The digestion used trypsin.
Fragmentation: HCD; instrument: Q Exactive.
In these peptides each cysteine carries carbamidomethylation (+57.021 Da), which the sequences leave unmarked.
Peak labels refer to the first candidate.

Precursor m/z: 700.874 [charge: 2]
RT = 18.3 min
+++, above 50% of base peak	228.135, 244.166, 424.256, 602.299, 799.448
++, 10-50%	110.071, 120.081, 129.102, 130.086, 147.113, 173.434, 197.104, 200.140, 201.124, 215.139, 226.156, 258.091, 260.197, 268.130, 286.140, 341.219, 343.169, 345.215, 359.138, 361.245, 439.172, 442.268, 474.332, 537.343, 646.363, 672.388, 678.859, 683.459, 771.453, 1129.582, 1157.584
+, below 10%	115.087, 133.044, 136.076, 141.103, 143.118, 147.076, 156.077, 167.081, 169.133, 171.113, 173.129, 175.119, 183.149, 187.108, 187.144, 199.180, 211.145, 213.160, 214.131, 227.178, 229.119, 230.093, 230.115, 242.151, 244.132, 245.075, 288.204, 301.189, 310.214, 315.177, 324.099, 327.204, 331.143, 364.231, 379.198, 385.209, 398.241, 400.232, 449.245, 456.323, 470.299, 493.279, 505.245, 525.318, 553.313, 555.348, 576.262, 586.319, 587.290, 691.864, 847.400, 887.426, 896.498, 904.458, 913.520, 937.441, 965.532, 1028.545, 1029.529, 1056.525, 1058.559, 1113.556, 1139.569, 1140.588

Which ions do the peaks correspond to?
y1+ +K at 147.113, y2+ +P at 244.166, y3+ +T at 345.215, y4+ +C at 505.245, y5+ +P at 602.299, y9+ at 1058.559, b2+ +GR at 214.131, b3+ +E at 343.169, b5+ +PL at 553.313, b7+ +FV at 799.448, b7++ at 400.232, b8+ +P at 896.498, b9+ +C at 1056.525, b10+ +T at 1157.584, y1-H2O+ at 129.102, y1-NH3+ at 130.086, y2-H2O+ at 226.156, y3-H2O+ at 327.204, b2-NH3+ at 197.104, b10-H2O+ at 1139.569, a3+ at 315.177, a5+ at 525.318, a7+ at 771.453, a10+ at 1129.582, precursor-H2O++ at 691.864, internal PCT at 359.138, immonium F at 120.081, immonium C(cam) at 133.044

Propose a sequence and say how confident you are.
GREPLFVPCTPK
Match confidence: 99%

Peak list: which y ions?
y1, y2, y3, y4, y5 and y9.